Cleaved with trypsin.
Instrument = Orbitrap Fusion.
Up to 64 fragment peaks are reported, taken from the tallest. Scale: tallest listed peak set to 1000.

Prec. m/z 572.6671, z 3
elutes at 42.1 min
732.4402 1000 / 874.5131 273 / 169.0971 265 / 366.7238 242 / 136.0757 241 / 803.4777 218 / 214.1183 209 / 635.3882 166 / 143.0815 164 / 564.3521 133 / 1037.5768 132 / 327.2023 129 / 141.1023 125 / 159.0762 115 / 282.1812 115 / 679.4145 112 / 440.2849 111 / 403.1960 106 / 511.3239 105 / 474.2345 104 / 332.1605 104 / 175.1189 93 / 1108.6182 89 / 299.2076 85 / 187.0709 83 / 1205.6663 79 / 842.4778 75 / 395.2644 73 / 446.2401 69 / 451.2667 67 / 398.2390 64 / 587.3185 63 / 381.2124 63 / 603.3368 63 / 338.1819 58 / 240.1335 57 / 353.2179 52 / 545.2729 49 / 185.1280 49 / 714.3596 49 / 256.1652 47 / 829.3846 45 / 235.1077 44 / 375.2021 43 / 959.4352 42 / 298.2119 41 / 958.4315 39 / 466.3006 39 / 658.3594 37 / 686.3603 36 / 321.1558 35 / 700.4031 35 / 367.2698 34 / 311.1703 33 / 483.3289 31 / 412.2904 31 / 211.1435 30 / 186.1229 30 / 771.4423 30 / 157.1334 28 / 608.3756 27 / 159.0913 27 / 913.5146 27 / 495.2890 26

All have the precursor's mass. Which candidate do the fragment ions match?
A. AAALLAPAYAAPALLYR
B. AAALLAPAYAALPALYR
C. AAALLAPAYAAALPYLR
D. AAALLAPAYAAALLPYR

A = AAALLAPAYAAPALLYR. A count of matched b and y ions gives 22 for A, 20 for B, 19 for C and 19 for D.

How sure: high
What each peak is: 175.12 (y1), 338.18 (y2), 451.27 (y3), 564.35 (y4), 635.39 (y5), 732.44 (y6), 366.72 (y6^2), 803.48 (y7), 874.51 (y8), 1037.58 (y9), 1108.62 (y10), 1205.67 (y11), 603.34 (y11^2), 143.08 (b2), 214.12 (b3), 327.20 (b4), 440.28 (b5), 511.32 (b6), 608.38 (b7), 679.41 (b8), 842.48 (b9), 913.51 (b10), 321.16 (y2-NH3), 186.12 (a3), 299.21 (a4), 412.29 (a5), 483.33 (a6), 141.10 (internal-AP-CO), 157.13 (internal-AL-CO), 169.10 (internal-AP), 185.13 (internal-AL), 235.11 (internal-AY), 240.13 (internal-APA), 256.17 (internal-AAL), 282.18 (internal-LAP), 298.21 (internal-ALL), 311.17 (internal-AAPA), 332.16 (internal-PAY), 353.22 (internal-LAPA), 395.26 (internal-LLAP), 403.20 (internal-APAY), 474.23 (internal-PAYAA), 136.08 (imm Y)